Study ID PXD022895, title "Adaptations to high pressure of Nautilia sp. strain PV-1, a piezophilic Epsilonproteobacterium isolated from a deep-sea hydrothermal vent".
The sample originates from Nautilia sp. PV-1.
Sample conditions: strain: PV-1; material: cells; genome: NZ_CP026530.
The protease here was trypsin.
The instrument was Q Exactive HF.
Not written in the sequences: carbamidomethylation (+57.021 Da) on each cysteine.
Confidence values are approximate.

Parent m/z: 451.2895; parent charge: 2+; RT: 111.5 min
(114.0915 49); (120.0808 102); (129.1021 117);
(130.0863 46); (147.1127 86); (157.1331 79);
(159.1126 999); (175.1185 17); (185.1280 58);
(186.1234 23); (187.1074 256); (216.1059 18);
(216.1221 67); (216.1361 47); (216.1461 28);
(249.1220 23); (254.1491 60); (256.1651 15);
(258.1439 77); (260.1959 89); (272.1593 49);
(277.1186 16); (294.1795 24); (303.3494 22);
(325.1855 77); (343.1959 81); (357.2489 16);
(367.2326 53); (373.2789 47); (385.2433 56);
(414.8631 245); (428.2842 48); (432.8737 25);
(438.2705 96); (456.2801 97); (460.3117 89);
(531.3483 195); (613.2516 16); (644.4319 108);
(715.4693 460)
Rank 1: SVAIASLIK, probability 99%
Mods: none | Elemental formula: C41H76N10O12 | Monoisotopic mass: 900.5644 Da | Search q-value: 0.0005 | Protein match: Guanylate kinase (gmk, B9L8B7) | Position in protein: 183-191
Assigned peaks:
  159.1126 a(2)
  715.4693 y(7)
  187.1074 b(2)
  531.3483 y(5)
  129.1021 y(1)-H2O
  644.4319 y(6)
  260.1959 y(2)
  460.3117 y(4)
  147.1127 y(1)
  343.1959 internal AIAS
  157.1331 internal AI-CO
  258.1439 b(3)
  254.1491 internal IAS-H2O
  185.1280 internal AI
  385.2433 internal IASL
  272.1593 internal IAS
  373.2789 y(3)
  130.0863 y(1)-NH3
  256.1651 internal AIA